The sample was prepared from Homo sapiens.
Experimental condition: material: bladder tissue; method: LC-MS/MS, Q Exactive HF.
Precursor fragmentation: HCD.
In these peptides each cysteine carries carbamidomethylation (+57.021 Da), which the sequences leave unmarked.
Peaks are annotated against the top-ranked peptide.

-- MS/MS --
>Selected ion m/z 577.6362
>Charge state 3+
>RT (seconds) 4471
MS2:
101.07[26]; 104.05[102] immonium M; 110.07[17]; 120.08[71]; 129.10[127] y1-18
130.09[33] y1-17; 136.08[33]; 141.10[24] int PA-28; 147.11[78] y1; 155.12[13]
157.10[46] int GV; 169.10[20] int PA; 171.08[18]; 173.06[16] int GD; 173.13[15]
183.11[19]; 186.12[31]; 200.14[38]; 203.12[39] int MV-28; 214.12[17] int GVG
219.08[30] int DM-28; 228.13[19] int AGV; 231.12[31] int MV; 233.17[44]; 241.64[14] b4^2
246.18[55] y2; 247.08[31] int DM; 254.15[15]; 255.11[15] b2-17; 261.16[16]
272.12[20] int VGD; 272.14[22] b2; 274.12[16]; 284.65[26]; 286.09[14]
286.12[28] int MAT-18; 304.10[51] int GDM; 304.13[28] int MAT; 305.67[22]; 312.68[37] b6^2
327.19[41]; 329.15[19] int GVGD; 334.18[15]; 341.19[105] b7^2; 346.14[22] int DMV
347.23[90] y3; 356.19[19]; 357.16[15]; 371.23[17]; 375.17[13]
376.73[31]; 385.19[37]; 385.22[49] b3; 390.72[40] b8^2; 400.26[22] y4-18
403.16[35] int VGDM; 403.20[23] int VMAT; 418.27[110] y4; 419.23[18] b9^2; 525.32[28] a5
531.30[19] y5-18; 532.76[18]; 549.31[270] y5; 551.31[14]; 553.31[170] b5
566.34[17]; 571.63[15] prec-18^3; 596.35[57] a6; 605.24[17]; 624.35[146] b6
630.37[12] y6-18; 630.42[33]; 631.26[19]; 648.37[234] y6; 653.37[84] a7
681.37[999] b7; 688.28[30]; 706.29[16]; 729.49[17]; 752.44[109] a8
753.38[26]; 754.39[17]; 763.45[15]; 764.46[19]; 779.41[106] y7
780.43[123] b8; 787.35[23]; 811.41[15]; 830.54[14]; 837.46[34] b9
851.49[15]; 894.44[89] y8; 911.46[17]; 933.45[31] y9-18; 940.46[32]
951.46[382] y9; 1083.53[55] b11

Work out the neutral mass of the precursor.
The m/z less the proton mass (1.00728), all multiplied by 3, is 1729.887 Da.

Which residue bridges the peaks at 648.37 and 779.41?
That is a gap of 131.04, so it matches methionine (M) (residue mass 131.04).

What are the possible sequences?
N(deam)RLPAAGVGDMVMATVK [0.99]

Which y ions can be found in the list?
y1, y2, y3, y4, y5, y6, y7, y8 and y9.